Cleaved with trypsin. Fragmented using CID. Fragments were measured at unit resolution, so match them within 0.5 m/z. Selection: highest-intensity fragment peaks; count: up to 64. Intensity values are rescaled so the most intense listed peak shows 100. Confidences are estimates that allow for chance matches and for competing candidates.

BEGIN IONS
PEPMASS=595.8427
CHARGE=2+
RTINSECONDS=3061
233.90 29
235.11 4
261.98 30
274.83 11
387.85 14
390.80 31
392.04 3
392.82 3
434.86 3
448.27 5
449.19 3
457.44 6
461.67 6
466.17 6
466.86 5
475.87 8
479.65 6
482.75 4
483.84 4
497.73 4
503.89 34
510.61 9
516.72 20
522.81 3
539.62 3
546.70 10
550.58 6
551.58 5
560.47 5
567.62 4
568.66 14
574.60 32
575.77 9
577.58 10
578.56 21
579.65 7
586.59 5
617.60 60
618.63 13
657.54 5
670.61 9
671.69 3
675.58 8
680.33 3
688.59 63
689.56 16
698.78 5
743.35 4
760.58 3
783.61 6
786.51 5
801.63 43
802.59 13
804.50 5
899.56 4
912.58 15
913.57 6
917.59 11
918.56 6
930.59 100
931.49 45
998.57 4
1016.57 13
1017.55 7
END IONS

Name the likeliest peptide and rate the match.
FIELATELVR
Confidence in the match: high

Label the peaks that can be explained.
mz,ion
930.59,y(8)
688.59,y(6)
617.60,y(5)
931.49,y(8) iso1
801.63,y(7)
574.60,b(5)
516.72,y(4)
689.56,y(6) iso1
912.58,y(8)-H2O
802.59,y(7) iso1
618.63,y(5) iso1
1016.57,b(9)
917.59,b(8)
670.61,y(6)-H2O
575.77,b(5) iso1
675.58,b(6)
1017.55,b(9) iso1
783.61,y(7)-H2O
918.56,b(8) iso1
657.54,b(6)-H2O
804.50,b(7)
786.51,b(7)-H2O
899.56,b(8)-H2O
998.57,b(9)-H2O
671.69,y(6)-H2O iso1

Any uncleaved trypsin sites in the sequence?
None.

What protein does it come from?
tripeptidyl-peptidase II (CHLRE_16g675350v5, A0A2K3CVF8), residues 436 to 445.

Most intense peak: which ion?
m/z 930.59 is labelled y(8), which refers to the last 8 residues (ELATELVR), charge 1+.